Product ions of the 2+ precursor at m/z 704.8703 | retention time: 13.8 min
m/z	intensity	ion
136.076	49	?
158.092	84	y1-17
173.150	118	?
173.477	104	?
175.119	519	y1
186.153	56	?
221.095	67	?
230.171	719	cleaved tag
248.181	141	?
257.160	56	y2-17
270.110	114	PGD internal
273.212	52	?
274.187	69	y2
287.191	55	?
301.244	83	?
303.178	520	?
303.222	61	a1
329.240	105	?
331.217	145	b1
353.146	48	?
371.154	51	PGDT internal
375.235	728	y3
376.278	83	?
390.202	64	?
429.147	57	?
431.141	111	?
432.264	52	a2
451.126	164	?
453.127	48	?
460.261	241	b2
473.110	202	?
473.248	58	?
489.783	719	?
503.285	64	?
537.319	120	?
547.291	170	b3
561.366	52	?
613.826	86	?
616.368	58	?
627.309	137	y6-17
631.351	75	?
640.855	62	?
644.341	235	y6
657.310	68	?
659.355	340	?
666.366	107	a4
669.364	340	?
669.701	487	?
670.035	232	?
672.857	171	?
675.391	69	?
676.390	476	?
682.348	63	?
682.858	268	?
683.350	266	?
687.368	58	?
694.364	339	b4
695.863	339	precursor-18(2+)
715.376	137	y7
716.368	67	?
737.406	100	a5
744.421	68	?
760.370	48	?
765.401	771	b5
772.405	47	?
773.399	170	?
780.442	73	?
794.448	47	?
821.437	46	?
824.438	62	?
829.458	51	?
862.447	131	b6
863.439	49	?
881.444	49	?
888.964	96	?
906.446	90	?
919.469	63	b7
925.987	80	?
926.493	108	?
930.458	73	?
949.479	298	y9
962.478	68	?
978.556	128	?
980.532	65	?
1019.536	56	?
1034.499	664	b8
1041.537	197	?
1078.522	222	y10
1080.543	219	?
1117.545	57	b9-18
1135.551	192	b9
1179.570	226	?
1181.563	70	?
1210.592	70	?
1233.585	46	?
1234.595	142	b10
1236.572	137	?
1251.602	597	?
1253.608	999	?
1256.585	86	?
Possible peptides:
  [TMT6plex]-TESFAPGDTVR (0.99)
Molecular formula: C58[13C]4H98N15[15N]O21; Theoretical neutral mass: 1407.7197 Da; Explained intensity: 40%; Cleavages seen: 10 of 10; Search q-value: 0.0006; Measured neutral mass: 1407.726 Da; Peptide ends: one end was not made by the enzyme; Residues the ladder does not order: none

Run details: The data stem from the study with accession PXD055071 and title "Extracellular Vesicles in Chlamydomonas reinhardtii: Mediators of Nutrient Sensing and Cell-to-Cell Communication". The sample derives from Chlamydomonas reinhardtii. Experimental condition: material: extracellular vesicles from culture medium. Digestion enzyme: trypsin. Data were collected with HCD fragmentation on Orbitrap Fusion.